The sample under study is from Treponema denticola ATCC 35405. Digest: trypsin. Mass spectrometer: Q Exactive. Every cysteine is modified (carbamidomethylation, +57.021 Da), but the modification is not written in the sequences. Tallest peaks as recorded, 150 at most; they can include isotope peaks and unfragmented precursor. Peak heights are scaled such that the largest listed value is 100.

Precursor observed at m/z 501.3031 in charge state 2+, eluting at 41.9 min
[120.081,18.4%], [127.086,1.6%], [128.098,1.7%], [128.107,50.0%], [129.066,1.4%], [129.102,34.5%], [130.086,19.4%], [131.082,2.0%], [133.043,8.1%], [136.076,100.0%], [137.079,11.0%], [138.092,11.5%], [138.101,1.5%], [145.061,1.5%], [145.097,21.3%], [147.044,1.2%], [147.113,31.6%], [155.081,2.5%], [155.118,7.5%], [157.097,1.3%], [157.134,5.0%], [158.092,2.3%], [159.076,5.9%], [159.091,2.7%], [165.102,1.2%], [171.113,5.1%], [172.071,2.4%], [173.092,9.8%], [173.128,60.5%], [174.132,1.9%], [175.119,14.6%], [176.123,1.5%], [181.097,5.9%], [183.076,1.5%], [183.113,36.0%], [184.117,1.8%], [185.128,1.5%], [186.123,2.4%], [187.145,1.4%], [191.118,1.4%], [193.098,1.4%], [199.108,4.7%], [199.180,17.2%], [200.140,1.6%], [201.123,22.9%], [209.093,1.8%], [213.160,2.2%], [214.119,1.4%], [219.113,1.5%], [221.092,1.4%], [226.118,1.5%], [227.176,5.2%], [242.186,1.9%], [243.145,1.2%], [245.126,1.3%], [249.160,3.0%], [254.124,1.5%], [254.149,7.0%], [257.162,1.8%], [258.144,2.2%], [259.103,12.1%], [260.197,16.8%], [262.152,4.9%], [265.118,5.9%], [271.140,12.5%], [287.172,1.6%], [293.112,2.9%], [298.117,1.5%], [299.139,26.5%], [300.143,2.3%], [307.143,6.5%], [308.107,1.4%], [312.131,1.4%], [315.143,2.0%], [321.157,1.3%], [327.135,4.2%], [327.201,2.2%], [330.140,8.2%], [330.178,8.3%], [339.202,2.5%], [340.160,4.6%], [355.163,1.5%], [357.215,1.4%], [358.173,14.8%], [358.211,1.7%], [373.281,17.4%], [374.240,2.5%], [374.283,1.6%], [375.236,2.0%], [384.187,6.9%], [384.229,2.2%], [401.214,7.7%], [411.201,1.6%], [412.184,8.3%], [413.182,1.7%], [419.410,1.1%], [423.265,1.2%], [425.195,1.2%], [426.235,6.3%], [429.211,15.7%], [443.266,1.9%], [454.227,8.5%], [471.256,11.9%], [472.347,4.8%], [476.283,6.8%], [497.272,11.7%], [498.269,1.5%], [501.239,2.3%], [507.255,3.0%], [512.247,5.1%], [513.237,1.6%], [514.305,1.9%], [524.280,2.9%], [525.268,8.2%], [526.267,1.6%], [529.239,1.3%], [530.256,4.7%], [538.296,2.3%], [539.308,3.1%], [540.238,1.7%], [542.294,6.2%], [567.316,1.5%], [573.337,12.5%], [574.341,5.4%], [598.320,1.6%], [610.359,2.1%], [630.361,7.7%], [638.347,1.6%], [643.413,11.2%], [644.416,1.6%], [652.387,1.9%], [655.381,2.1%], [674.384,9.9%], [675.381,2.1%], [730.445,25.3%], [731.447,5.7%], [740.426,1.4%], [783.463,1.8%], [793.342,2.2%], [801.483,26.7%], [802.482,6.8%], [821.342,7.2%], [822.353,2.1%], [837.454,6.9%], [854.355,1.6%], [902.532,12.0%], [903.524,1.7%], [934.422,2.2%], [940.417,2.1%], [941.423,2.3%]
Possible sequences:
1. VTASGNVLLK: very strong, 99%
Formula: C44H80N12O14
Calculated mass: 1000.5917 Da
Error: -0.0 ppm
Bond coverage: 8 of 9
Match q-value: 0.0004
Taxon: Treponema denticola
Precursor neutral mass: 1000.592 Da
Order not fixed by the main ion series: G5-N6
What each peak is:
129.102  y1-H2O
130.086  y1-NH3
147.113  y1
173.128  a2
174.132  a2 M+1
183.113  b2-H2O
184.117  b2-H2O M+1
201.123  b2
242.186  y2-H2O
254.149  b3-H2O
259.103  int(SGN)
260.197  y2
271.140  int(GNV)
327.201  int(NVL)
330.140  int(ASGN)
357.215  y7-NH3++
358.173  int(SGNV)
373.281  y3
374.283  y3 M+1
472.347  y4
512.247  b6-H2O
530.256  b6
643.413  y6
644.416  y6 M+1
730.445  y7
731.447  y7 M+1
801.483  y8
802.482  y8 M+1
902.532  y9